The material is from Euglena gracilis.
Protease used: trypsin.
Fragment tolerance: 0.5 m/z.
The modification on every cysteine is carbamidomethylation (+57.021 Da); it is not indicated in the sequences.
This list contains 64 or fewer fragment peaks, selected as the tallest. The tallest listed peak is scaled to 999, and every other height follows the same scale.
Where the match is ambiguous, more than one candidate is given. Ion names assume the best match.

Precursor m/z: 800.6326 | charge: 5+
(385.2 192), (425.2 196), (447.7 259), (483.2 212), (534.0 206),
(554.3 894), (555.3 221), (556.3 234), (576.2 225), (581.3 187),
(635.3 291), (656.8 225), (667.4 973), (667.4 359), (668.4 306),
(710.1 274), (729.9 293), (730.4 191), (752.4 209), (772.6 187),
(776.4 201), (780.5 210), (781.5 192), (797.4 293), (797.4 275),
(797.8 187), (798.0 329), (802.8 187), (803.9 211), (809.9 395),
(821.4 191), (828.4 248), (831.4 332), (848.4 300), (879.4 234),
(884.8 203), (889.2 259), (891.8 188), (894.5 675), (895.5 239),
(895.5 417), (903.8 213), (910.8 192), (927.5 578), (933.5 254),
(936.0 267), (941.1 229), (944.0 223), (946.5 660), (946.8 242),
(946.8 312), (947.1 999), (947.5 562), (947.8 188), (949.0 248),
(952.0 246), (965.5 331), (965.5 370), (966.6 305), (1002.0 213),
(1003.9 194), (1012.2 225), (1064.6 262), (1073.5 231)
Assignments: 425.2 = y3 | 554.3 = y4 | 667.4 = y5 | 780.5 = y6 | 894.5 = y7 | 447.7 = y7²⁺ | 965.5 = y8 | 483.2 = y8²⁺ | 1064.6 = y9 | 581.3 = y10²⁺ | 848.4 = y23³⁺ | 385.2 = b4 | 831.4 = b16²⁺ | 952.0 = b18²⁺ | 1002.0 = b19²⁺ | 927.5 = b26³⁺ | 946.5 = b27³⁺ | 635.3 = b18³⁺ or b12²⁺ | 555.3 = y4 isotope | 895.5 = y7 isotope
Matches:
1) AAEIKNGRLAMIGMFGLEVQNHVTAQGPVANLIEHLR selected as M+1 (0.45)
2) AAEIKN[Deamidated]GRLAMIGMFGLEVQNHVTAQGPVANLIEHLR (0.30)
3) AAEIKNGRLAMIGMFGLEVQNHVTAQ[Deamidated]GPVANLIEHLR (0.05)
4) anything else (0.20)
Neutral mass: 3998.127 Da (M+1 peak)